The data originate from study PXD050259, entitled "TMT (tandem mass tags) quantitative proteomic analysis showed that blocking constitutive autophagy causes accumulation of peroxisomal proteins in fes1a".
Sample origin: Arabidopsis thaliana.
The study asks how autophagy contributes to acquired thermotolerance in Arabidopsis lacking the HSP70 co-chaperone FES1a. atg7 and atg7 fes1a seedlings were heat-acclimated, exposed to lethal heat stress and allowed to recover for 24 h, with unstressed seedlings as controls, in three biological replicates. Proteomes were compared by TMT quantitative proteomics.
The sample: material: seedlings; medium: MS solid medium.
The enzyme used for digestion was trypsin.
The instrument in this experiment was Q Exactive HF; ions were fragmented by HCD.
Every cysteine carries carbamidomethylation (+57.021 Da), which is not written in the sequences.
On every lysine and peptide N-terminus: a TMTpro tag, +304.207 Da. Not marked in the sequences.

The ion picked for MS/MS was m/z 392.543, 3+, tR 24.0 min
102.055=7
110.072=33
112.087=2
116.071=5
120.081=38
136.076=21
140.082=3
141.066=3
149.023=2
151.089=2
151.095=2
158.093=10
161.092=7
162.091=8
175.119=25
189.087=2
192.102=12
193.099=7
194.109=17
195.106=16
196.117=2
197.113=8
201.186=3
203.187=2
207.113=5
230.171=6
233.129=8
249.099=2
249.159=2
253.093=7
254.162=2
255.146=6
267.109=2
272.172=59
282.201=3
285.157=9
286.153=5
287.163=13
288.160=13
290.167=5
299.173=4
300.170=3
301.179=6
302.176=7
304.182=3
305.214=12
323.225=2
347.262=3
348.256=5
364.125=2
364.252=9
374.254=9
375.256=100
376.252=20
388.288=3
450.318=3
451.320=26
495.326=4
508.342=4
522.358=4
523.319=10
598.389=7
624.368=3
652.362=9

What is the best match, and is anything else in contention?
AFEHDPR
Conf.: 0.95

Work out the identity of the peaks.
* 102.055 = Imm-E
* 110.072 = Imm-H
* 112.087 = Imm-R-NH3
* 120.081 = Imm-F
* 158.093 = y1-NH3
* 175.119 = y1
* 254.162 = y2-H2O
* 255.146 = y2-NH3
* 272.172 = y2
* 305.214 = whole tag
* 348.256 = a1
* 376.252 = b1
* 495.326 = a2
* 523.319 = b2
* 624.368 = a3
* 652.362 = b3